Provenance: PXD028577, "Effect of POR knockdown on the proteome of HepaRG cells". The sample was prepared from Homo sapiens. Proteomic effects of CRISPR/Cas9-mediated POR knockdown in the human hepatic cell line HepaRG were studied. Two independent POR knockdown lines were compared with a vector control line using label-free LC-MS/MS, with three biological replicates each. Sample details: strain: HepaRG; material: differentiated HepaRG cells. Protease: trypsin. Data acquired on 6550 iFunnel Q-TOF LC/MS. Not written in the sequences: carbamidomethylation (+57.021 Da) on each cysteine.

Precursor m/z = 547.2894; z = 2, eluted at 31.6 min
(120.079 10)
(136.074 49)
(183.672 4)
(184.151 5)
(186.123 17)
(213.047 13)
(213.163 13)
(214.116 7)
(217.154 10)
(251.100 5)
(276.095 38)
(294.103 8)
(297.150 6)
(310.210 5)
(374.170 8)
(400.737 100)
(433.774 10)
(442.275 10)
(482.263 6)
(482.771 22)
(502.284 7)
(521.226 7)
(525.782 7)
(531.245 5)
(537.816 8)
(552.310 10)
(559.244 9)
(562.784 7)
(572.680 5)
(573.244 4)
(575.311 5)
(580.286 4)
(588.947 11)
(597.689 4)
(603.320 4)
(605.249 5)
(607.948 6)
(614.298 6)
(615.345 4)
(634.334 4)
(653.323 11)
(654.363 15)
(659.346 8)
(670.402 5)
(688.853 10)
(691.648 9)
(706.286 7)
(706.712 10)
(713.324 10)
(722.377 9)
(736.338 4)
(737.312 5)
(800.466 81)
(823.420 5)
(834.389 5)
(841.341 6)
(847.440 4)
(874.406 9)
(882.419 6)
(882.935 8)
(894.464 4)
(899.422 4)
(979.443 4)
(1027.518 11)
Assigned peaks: no assignments
Suggested sequence: no reliable match
Neutral mass: 1092.564 Da